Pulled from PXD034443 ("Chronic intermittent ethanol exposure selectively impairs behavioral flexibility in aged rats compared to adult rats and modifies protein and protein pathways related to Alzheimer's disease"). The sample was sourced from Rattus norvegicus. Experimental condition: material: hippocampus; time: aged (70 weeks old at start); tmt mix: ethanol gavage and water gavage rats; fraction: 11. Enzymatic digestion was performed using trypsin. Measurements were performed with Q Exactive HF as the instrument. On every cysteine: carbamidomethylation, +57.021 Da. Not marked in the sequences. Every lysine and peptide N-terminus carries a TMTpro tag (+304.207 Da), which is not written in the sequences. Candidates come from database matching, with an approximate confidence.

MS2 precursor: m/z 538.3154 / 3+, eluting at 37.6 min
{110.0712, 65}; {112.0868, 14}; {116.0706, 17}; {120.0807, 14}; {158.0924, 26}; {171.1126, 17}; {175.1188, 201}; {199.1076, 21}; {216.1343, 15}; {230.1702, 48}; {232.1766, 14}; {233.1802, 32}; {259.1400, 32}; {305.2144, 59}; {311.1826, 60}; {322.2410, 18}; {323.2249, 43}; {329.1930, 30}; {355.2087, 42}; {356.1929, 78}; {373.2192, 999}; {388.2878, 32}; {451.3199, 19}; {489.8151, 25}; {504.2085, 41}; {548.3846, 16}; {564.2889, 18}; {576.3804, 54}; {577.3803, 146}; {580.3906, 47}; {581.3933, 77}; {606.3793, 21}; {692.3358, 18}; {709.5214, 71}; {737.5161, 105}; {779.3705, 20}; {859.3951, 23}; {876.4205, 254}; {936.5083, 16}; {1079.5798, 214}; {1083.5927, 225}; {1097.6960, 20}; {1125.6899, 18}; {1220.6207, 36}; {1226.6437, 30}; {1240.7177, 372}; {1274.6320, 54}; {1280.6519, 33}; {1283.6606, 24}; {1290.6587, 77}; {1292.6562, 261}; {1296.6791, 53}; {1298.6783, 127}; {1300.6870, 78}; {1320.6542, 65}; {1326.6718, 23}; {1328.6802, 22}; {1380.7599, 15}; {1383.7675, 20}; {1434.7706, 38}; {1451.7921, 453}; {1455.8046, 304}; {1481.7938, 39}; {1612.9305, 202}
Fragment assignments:
175.1188: y(1) +R
373.2192: y(3) +PT
692.3358: y(6) +GFD
779.3705: y(7) +S
876.4205: y(8) +P
737.5161: b(1) +K
489.8151: b(4)^2+ +PSG
1125.6899: b(5) +F
1240.7177: b(6) +D
158.0924: y(1)-17
259.1400: y(2)-17
355.2087: y(3)-18
356.1929: y(3)-17
859.3951: y(8)-17
709.5214: a(1)
1097.6960: a(5)
1612.9305: p
171.1126: int. PT-28
199.1076: int. PT
504.2085: int. PSGFD
112.0868: immonium R-17
120.0807: immonium F
305.2144: intact tag
Suggested sequence: KPSGFDPTR (confidence 99%)
Calculated mass: 1611.9230 Da
Share of listed intensity explained: 47%
Bond coverage: 7 of 8
Protein: A-kinase anchor protein SPHKAP (Sphkap, P0C6C0)
Measured neutral mass: 1611.924 Da
Residues the ladder does not order: P7-T8